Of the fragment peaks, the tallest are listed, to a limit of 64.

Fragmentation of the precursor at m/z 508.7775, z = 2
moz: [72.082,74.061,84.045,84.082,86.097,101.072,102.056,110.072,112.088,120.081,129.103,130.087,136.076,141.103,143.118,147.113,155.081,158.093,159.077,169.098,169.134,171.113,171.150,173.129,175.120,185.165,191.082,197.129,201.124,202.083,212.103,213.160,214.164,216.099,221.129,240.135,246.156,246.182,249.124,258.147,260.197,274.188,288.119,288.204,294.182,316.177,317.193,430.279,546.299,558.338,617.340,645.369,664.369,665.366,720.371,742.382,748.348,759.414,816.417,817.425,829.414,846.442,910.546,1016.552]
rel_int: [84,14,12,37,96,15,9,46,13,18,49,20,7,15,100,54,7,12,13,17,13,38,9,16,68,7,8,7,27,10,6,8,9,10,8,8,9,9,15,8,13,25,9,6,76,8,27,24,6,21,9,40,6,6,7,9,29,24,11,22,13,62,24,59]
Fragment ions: 175.12 [y1+ +R]; 246.16 [y2+ +A]; 317.19 [y3+ +A]; 430.28 [y4+ +I]; 558.34 [y5+ +Q]; 645.37 [y6+ +S]; 759.41 [y7+ +N]; 846.44 [y8+ +S]; 171.11 [b2+ +GL]; 258.15 [b3+ +S]; 158.09 [y1-NH3+]; 742.38 [y7-NH3+]; 829.41 [y8-NH3+]; 240.14 [b3-H2O+]; 143.12 [a2+]; 1016.55 [p+]; 84.05 [imm(Q-NH3)]; 86.10 [imm(L/I)]; 101.07 [imm(Q)]; 112.09 [imm(R-NH3)]
Candidates:
  GLSNSQIAAR - high
Formula: C41H73N15O15 | Theoretical neutral mass: 1015.5411 Da | Share of listed intensity explained: 45% | Bond coverage: 8 of 9 | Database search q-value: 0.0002 | Source protein: Transcriptional regulatory protein LiaR (liaR1, A0ABY3YTB6) | Position in protein: 162-171 | Observed mass: 1015.540 Da | Order taken from the database: G1-L2

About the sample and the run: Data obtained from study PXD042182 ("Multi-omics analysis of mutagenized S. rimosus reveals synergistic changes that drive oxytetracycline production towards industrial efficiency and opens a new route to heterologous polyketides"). Sample: Streptomyces rimosus subsp. rimosus. Sample details: material: cells. Proteolysis was carried out with trypsin. Data were collected on Q Exactive HF. Fragment peaks have been charge-reduced to 1+ wherever their charge could be determined.